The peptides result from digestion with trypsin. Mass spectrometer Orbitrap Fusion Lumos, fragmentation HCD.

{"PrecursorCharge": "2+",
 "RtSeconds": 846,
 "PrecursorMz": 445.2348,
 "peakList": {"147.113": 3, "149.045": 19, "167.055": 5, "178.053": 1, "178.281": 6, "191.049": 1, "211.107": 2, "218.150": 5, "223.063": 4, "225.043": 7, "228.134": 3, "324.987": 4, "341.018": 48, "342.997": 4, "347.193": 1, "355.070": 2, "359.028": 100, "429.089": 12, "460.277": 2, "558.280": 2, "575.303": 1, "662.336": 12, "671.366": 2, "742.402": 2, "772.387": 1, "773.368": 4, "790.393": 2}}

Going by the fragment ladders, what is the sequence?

The precursor, m/z 445.2348 with charge state 2+, has neutral mass 888.455 Da.

y-ion series, C-terminus onward, starting at 19.018 (water plus a proton):
y1 147.113: +128.095 = K
y2 218.150: +71.037 = A
y3 347.193: +129.043 = E
y4 460.277: +113.084 = L/I
y5 575.303: +115.026 = D
y6 662.336: +87.033 = S
y7 790.393: +128.057 = Q
MH+ minus the last y ion: 99.07 = V

So the match is VQSDLEAK, and its mass works out to 888.455 Da. The steps do not tell L from I, so the letters chosen there are not shown by the ladders.

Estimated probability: 99%
Ion assignments: 147.113 is y1, 211.107 is b2-NH3, 218.150 is y2, 228.134 is b2, 347.193 is y3, 460.277 is y4, 558.280 is y5-NH3, 575.303 is y5, 662.336 is y6, 772.387 is y7-H2O, 773.368 is y7-NH3, 790.393 is y7